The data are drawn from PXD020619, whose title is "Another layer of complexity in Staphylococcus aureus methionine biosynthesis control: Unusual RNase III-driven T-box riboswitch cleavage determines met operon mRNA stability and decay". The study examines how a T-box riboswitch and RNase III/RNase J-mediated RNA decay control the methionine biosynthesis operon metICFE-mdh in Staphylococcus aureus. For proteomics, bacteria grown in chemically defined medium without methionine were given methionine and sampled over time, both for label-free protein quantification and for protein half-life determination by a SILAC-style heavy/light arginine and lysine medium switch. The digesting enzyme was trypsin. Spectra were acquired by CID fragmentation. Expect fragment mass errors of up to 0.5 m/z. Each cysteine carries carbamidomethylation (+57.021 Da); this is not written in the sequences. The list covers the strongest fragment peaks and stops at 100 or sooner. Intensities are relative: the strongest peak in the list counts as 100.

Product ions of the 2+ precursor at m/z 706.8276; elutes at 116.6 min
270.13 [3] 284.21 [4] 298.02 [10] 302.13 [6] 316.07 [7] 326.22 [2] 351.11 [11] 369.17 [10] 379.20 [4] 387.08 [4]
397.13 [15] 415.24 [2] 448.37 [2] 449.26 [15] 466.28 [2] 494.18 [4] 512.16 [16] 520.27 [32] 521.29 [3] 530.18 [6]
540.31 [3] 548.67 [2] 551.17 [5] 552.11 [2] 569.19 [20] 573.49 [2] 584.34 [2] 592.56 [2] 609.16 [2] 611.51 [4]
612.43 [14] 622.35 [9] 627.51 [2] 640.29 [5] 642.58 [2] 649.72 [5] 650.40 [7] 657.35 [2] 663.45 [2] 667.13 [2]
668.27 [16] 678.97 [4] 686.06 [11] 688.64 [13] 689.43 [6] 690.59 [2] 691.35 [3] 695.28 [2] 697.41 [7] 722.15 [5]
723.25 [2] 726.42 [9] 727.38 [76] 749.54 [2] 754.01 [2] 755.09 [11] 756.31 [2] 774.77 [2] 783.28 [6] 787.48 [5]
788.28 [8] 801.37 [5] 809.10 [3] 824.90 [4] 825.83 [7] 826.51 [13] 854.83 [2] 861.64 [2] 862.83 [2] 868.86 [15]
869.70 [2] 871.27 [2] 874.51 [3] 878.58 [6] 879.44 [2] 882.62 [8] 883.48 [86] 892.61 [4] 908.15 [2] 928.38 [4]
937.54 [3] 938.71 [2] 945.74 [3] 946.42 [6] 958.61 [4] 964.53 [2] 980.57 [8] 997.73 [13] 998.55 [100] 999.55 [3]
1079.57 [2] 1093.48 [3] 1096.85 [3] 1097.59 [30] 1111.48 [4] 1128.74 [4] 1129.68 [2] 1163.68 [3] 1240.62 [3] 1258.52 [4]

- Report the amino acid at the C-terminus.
  K, lysine.

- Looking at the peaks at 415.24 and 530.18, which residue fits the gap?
  It works out to 114.94, which fits aspartate (D) (residue mass 115.03).

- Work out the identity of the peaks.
  449.26 y3 +FFK[+8.0142]; 612.43 y4 +Y; 727.38 y5 +D; 826.51 y6 +V; 883.48 y7 +G; 998.55 y8 +D; 1097.59 y9 +V; 316.07 b3 +EGE; 415.24 b4 +V; 530.18 b5 +D; 801.37 b8 +GVD; 964.53 b9 +Y; 1111.48 b10 +F; 1258.52 b11 +F; 284.21 y2-H2O; 980.57 y8-H2O; 1079.57 y9-H2O; 298.02 b3-H2O; 397.13 b4-H2O; 512.16 b5-H2O; 569.19 b6-H2O; 668.27 b7-H2O; 783.28 b8-H2O; 946.42 b9-H2O; 1093.48 b10-H2O; 1240.62 b11-H2O; 999.55 y8 M+1

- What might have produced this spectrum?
  EGEVDGVDYFFK[+8.0142]
Estimated confidence: near certain, 99%

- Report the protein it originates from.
  Guanylate kinase (gmk, P65219), residues 47 to 58.

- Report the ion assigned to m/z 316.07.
  The ion at m/z 316.07 is b3, corresponding to the first 3 residues (EGE), charge 1+.

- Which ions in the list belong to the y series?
  y3, y4, y5, y6, y7, y8 and y9.

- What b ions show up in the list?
  b3, b4, b5, b8, b9, b10 and b11.